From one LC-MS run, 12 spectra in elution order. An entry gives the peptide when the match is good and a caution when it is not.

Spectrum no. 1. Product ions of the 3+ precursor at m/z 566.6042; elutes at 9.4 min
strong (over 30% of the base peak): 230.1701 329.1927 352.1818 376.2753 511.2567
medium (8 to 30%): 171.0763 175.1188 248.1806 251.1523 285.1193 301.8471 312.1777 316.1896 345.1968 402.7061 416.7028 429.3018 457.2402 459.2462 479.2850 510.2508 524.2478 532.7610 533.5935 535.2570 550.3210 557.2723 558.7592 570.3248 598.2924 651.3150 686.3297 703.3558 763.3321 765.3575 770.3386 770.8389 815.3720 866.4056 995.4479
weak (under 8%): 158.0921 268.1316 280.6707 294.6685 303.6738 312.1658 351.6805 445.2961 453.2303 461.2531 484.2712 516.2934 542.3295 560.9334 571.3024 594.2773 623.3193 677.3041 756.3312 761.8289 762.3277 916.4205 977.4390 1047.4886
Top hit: no reliable match

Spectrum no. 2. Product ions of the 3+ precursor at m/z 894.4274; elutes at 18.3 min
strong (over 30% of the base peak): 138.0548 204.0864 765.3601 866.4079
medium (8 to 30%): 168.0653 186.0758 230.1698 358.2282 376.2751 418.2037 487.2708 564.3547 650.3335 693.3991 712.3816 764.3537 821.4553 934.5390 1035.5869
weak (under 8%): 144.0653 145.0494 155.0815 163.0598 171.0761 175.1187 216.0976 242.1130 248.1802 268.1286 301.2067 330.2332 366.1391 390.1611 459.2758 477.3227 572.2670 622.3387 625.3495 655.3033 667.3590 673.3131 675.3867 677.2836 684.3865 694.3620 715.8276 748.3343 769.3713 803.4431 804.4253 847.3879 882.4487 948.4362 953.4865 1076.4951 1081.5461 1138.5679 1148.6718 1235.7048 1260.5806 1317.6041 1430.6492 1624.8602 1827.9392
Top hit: [TMT6plex]-AGPP[Oxidation]GSP[Oxidation]GAQGP[Oxidation]P[Oxidation]GPSGATGLSGDGGER
Match confidence: favoured, 70%
Fragment assignments:
y1 175.1187
whole tag 230.1698
b1 301.2067
a2 330.2332
b2 358.2282
y4 418.2037
b5 625.3495
y7 677.2836
a6 684.3865
b6 712.3816
y16++ 715.8276
y9 847.3879
b8 882.4487
y10 948.4362
b9 953.4865
y12 1076.4951
b10 1081.5461
b11 1138.5679
y14 1260.5806
y15 1317.6041
y16 1430.6492

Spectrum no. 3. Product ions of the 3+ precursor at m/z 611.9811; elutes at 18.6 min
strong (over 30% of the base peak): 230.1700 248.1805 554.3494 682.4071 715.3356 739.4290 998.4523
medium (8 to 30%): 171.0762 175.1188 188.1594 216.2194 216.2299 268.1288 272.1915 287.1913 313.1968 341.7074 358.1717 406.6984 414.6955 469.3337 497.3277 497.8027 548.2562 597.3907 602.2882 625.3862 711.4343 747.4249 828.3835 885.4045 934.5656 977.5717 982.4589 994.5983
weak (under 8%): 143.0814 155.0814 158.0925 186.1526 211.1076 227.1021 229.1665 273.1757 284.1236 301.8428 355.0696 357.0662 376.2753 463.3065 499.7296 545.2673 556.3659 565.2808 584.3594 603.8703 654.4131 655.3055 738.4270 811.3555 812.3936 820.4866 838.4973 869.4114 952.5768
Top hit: [TMT6plex]-GPLGAGGPP[Oxidation]GP[Oxidation]P[Oxidation]GPSGER
Match confidence: favoured, 75%
Fragment assignments:
internal P[Oxidation]G-CO 143.0814
internal GP 155.0814
y1-NH3 158.0925
internal P[Oxidation]G 171.0762
y1 175.1188
internal PP[Oxidation] 211.1076
internal P[Oxidation]P[Oxidation] 227.1021
whole tag 230.1700
internal GPP[Oxidation] 268.1288
internal P[Oxidation]GP[Oxidation] 284.1236
b1 287.1913
y7++ 358.1717
y8++ 414.6955
a3 469.3337
b3 497.3277
y10++ 499.7296
y5 545.2673
y11++ 548.2562
b4 554.3494
a5 597.3907
y6 602.2882
b5 625.3862
a6 654.4131
b6 682.4071
a7 711.4343
y7 715.3356
b7 739.4290
y8-NH3 811.3555
y8 828.3835
y9 885.4045
y10 998.4523

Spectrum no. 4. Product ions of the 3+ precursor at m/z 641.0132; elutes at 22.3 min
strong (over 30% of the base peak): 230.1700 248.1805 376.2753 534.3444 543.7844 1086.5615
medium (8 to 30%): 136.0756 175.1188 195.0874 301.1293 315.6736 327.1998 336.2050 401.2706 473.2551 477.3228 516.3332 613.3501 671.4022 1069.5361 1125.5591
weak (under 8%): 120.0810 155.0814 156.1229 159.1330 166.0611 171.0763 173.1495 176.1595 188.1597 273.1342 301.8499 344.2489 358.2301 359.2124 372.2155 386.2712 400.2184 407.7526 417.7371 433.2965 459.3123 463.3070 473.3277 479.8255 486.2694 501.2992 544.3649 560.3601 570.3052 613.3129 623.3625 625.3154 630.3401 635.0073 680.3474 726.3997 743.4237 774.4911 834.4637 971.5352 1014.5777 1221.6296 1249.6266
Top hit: [TMT6plex]-RDELVEDYHGTK[TMT6plex] at M+1
Match confidence: secure, 99%
Chemical formula: C78[13C]8H136N20[15N]2O27
Fragment assignments:
imm(Y) 136.0756
internal HG 195.0874
whole tag 230.1700
internal YH-CO 273.1342
internal YH 301.1293
b3++ 315.6736
y4-H2O++ 327.1998
y4++ 336.2050
b4++ 372.2155
y1 376.2753
b1 386.2712
y5++ 417.7371
y2-H2O 459.3123
y2 477.3228
b6++ 486.2694
b2 501.2992
y3-H2O 516.3332
y3 534.3444
b7++ 543.7844
b3-NH3 613.3129
b8++ 625.3154
b3 630.3401
p-NH3+++ 635.0073
y4 671.4022
b4-NH3 726.3997
b4 743.4237
y5 834.4637
b6 971.5352
b7-NH3 1069.5361
b7 1086.5615
a8 1221.6296
b8 1249.6266

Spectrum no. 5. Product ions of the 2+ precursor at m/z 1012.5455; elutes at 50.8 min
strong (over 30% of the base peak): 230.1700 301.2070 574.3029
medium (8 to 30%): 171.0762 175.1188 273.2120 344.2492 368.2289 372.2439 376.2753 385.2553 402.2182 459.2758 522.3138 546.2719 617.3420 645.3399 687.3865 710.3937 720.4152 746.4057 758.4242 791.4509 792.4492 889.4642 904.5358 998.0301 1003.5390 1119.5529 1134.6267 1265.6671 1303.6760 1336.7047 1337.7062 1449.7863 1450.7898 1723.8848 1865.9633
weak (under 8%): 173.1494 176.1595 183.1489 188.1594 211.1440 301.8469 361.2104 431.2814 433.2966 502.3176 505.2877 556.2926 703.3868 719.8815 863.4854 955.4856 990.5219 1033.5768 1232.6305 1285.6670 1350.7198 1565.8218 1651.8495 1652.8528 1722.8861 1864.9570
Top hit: [TMT6plex]-AASDIAMTELAPTHPIR at M+1
Match confidence: secure, 99%
Chemical formula: C85[13C]4H148N23[15N]O27S
Fragment assignments:
y1 175.1188
internal PI-CO 183.1489
internal PI 211.1440
whole tag 230.1700
a1 273.2120
b1 301.2070
a2 344.2492
y3-NH3 368.2289
b2 372.2439
y3 385.2553
a3 431.2814
b3 459.2758
y4-NH3 505.2877
y4 522.3138
b4-H2O 556.2926
b4 574.3029
b5 687.3865
y6-NH3 703.3868
y6 720.4152
b6 758.4242
y7 791.4509
y7 13C 792.4492
b7 889.4642
y8 904.5358
p-NH3++ 1003.5390
y9 1033.5768
b9 1119.5529
y10 1134.6267
b10 1232.6305
y11 1265.6671
b11-H2O 1285.6670
b11 1303.6760
y12 1336.7047
y12 13C 1337.7062
y13 1449.7863
y13 13C 1450.7898
y15 1651.8495
y15 13C 1652.8528
y16 1722.8861
y16 13C 1723.8848

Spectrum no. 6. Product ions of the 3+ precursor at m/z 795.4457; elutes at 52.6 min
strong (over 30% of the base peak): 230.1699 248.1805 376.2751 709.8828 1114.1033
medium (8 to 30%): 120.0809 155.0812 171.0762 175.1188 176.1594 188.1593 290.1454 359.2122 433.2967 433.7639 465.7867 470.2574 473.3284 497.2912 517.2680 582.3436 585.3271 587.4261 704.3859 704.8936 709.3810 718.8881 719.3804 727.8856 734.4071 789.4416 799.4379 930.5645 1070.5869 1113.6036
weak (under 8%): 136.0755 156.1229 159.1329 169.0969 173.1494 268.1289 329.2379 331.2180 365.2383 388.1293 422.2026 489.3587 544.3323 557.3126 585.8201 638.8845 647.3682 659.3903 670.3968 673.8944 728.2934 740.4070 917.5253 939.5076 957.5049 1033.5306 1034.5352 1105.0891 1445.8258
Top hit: [TMT6plex]-K[TMT6plex]EVDSLSLDEANNLK[TMT6plex], carrying a sodium ion in place of a proton (+21.982 Da) at an undetermined site
Match confidence: outside chance, 30%
Fragment assignments:
whole tag 230.1699
y1 376.2751
b4++ 465.7867
y6++ 470.2574
y2 489.3587
b1 587.4261
y11-H2O++ 718.8881
y11-NH3++ 719.3804
y11++ 727.8856
p-H2O+++ 789.4416
b4 930.5645
y6 939.5076
b9 1445.8258

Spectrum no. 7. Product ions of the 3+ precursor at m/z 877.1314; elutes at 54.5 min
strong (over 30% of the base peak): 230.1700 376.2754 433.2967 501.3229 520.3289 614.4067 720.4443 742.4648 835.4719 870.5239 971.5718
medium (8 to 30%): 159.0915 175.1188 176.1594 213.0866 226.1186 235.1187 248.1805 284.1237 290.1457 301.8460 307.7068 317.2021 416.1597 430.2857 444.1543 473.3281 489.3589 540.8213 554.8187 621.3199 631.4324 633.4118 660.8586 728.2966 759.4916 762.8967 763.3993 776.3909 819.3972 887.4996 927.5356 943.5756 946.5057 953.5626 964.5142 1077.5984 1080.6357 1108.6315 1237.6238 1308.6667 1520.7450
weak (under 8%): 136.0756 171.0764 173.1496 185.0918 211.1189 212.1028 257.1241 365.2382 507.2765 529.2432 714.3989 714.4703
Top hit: [TMT6plex]-SLALQQTHPDAC[Carbamidomethyl]LEDSLSGK[TMT6plex] at M+1
Match confidence: secure, 99%
Chemical formula: C106[13C]8H188N28[15N]2O38S
Fragment assignments:
internal PD-CO 185.0918
internal PD 213.0866
whole tag 230.1700
internal HP 235.1187
internal QQ 257.1241
internal PDA 284.1237
b1 317.2021
y1 376.2754
b2 430.2857
y2 433.2967
internal PDAC[Carbamidomethyl] 444.1543
a3 473.3281
b3 501.3229
y3 520.3289
b8++ 554.8187
b4 614.4067
y4 633.4118
b10++ 660.8586
a5 714.4703
y5 720.4443
b5 742.4648
b12++ 776.3909
y6 835.4719
b6 870.5239
a7 943.5756
y7-H2O 946.5057
b7-H2O 953.5626
y7 964.5142
b7 971.5718
y8 1077.5984
a8 1080.6357
b8 1108.6315
y9 1237.6238
y10 1308.6667
y12 1520.7450

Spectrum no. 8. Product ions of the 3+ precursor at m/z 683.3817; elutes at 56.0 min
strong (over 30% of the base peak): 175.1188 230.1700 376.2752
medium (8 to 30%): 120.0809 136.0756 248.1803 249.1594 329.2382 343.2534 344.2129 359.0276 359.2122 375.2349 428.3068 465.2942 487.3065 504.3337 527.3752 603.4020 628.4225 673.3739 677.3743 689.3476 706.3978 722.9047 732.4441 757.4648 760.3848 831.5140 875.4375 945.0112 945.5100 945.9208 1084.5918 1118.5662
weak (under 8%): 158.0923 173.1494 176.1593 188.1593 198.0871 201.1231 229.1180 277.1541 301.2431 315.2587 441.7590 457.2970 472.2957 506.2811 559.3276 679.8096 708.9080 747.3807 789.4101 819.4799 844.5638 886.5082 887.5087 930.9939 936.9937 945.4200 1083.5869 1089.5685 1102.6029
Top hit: [TMT6plex]-NLK[TMT6plex]DLSEGEVESLR at M+1
Match confidence: probable, 90%
Chemical formula: C82[13C]8H153N21[15N]2O30
Fragment assignments:
y1-NH3 158.0923
y1 175.1188
whole tag 230.1700
b1 344.2129
y3 375.2349
b2 457.2970
b4++ 465.2942
p-NH3+++ 677.3743
b9++ 722.9047
y7 789.4101
y10 1118.5662

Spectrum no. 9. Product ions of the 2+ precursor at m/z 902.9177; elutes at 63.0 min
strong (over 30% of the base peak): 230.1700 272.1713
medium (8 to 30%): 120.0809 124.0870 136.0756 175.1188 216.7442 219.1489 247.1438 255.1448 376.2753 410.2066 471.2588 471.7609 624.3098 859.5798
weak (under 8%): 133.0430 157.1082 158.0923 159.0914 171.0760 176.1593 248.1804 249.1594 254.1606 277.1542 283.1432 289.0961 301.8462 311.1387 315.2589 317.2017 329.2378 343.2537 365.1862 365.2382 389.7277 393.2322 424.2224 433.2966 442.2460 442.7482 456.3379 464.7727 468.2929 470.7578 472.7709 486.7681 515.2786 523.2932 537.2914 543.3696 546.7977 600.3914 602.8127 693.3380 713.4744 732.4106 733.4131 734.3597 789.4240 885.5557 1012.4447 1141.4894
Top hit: VFYLLC[Carbamidomethyl]QEYSDDPR
Match confidence: uncertain, 40%
Fragment assignments:
imm(F) 120.0809
imm(C(cam)) 133.0430
imm(Y) 136.0756
y1-H2O 157.1082
y1-NH3 158.0923
y1 175.1188
a2 219.1489
b2 247.1438
internal YL-CO 249.1594
y2-H2O 254.1606
y2-NH3 255.1448
y2 272.1713
internal YL 277.1542
internal FY-CO 283.1432
internal C[Carbamidomethyl]Q 289.0961
internal FY 311.1387
b3 410.2066
internal FYL 424.2224
b4 523.2932

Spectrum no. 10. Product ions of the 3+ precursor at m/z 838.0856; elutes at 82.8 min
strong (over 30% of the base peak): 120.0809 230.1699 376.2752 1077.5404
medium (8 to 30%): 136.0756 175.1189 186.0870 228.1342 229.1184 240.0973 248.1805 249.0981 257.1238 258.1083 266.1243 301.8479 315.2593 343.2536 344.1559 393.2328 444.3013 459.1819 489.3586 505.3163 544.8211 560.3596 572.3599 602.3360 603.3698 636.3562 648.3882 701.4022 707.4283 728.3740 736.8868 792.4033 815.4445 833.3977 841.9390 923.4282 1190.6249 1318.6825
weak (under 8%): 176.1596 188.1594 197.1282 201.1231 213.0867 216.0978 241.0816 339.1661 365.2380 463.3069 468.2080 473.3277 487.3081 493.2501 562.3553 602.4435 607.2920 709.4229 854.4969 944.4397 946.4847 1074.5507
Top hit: [TMT6plex]-DFDTSQFETEQ[Deamidated]VFFPSK[TMT6plex] at M+1
Match confidence: uncertain, 60%
Not ruled out: [TMT6plex]-DFDTSQFETEQVFFPSK[TMT6plex] at M+2 [outside chance, 20%]
A deamidated peptide is hard to tell from a heavier isotope of the unmodified one.
Fragment assignments (first sequence):
imm(F) 120.0809
whole tag 230.1699
y1 376.2752
y2 463.3069
y3 560.3596
b3 607.2920
y4 707.4283
y5 854.4969
b6 923.4282

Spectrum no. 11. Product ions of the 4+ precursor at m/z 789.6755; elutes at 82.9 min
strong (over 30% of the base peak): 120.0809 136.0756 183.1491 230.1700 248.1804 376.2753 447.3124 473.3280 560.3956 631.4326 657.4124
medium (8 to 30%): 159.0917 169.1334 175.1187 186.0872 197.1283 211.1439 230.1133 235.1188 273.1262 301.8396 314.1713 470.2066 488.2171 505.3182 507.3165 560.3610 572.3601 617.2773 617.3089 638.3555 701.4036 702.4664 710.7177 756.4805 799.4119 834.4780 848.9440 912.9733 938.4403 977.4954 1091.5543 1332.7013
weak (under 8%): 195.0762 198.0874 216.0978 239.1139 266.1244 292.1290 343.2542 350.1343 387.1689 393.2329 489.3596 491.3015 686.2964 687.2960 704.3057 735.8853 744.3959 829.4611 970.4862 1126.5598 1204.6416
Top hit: [TMT6plex]-LTQE[Methyl]NFDLQHQVQELDSANAALAK[TMT6plex]
Match confidence: uncertain, 40%
Not ruled out: [TMT6plex]-LTQENFD[Methyl]LQHQVQELDSANAALAK[TMT6plex] [outside chance, 25%]
These differ only in where the modification sits.
Fragment assignments (first sequence):
imm(F) 120.0809
whole tag 230.1700
b1 343.2542
y1 376.2753
y2 447.3124
y3 560.3956
b3 572.3601
y4 631.4326
y5 702.4664
b11++ 799.4119
b5 829.4611
b12++ 848.9440
b13++ 912.9733
b14++ 977.4954
b7 1091.5543
b17-NH3++ 1126.5598
b8 1204.6416
b9 1332.7013

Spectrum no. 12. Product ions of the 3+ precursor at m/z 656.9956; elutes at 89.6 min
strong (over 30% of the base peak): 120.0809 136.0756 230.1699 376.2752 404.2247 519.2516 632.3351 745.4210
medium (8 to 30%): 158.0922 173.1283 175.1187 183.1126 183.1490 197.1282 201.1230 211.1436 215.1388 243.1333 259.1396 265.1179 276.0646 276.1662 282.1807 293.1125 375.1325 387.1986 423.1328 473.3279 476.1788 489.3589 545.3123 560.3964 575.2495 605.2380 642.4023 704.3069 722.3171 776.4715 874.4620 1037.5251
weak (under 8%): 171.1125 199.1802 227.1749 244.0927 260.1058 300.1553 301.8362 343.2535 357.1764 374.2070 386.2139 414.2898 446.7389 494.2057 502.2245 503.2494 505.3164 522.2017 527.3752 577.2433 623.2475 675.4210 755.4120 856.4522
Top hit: VTVC[Carbamidomethyl]DFPIYELLDQTR
Match confidence: secure, 99%
Chemical formula: C88H137N21O28S
Fragment assignments:
imm(F) 120.0809
imm(Y) 136.0756
y1-NH3 158.0922
a2 173.1283
y1 175.1187
b2-H2O 183.1126
internal PI-CO 183.1490
internal LL-CO 199.1802
b2 201.1230
internal PI 211.1436
internal EL-CO 215.1388
internal LL 227.1749
internal EL 243.1333
internal DQ 244.0927
y2-NH3 259.1396
internal VC[Carbamidomethyl] 260.1058
internal YE-CO 265.1179
internal C[Carbamidomethyl]D 276.0646
y2 276.1662
b3-H2O 282.1807
internal YE 293.1125
internal LDQ 357.1764
internal PIY 374.2070
internal VC[Carbamidomethyl]D 375.1325
y3-H2O 386.2139
y3-NH3 387.1986
y3 404.2247
internal C[Carbamidomethyl]DF 423.1328
internal TVC[Carbamidomethyl]D 476.1788
y4-NH3 502.2245
internal PIYE 503.2494
y4 519.2516
internal VC[Carbamidomethyl]DF 522.2017
b5 575.2495
y5 632.3351
b6-H2O 704.3069
b6 722.3171
y6 745.4210
y7-H2O 856.4522
y7 874.4620
y8 1037.5251

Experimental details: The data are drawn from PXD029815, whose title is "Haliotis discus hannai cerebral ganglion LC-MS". Sample: Haliotis discus hannai. Recorded for this sample: run type: fraction series; material: cerebral ganglion; time of day: 00:00 (group D) and 12:00 (group L) mixed in TMT set. The proteins were cleaved with trypsin. Which instrument and fragmentation? LTQ FT and HCD.